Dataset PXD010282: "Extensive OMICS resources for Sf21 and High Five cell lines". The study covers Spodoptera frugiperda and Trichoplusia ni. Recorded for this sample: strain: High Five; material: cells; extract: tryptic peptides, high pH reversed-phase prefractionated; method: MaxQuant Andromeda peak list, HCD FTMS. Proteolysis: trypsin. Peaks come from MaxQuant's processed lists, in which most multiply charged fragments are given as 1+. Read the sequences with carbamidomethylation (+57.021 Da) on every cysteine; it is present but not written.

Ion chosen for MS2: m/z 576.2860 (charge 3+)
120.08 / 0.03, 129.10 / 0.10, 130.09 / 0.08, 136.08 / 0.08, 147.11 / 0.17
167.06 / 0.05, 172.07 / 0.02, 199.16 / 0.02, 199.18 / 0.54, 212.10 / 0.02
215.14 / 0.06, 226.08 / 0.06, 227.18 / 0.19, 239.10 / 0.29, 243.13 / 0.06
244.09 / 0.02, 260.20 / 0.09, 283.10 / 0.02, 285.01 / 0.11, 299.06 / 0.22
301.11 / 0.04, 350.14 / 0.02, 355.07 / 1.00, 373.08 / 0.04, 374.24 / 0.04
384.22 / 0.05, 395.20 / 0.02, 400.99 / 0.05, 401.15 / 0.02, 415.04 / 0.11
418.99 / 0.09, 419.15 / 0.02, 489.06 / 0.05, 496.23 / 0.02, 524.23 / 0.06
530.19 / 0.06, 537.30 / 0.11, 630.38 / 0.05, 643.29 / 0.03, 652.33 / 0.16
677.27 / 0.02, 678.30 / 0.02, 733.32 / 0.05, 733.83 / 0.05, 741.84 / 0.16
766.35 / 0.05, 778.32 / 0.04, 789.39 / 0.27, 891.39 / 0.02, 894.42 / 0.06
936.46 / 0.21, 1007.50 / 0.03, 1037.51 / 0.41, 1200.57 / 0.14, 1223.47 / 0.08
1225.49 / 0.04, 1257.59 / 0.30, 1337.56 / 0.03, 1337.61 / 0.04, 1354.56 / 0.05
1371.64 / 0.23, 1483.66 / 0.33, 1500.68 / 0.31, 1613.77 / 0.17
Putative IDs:
  LLENGYTFHDYNIK (prob. 0.99)
Formula: C80H115N19O24
Calculated monoisotopic mass: 1725.8362 Da
Precursor error: -0.0 ppm
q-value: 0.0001
Precursor neutral mass: 1725.836 Da
Stretches of unproven order: none
Peak identities:
y1	147.11
y2	260.20
y3	374.24
y4	537.30
y5	652.33
y6	789.39
y6^2+	395.20
y7	936.46
y8	1037.51
y9	1200.57
y10	1257.59
y11	1371.64
y12	1500.68
y13	1613.77
b2	227.18
y1-H2O	129.10
y1-NH3	130.09
y12-H2O^2+	741.84
a2	199.18
internal NG	172.07
internal LE-CO	215.14
internal EN-H2O	226.08
internal LE	243.13
internal EN	244.09
internal ENG-H2O	283.10
internal ENG	301.11
imm(F)	120.08
imm(Y)	136.08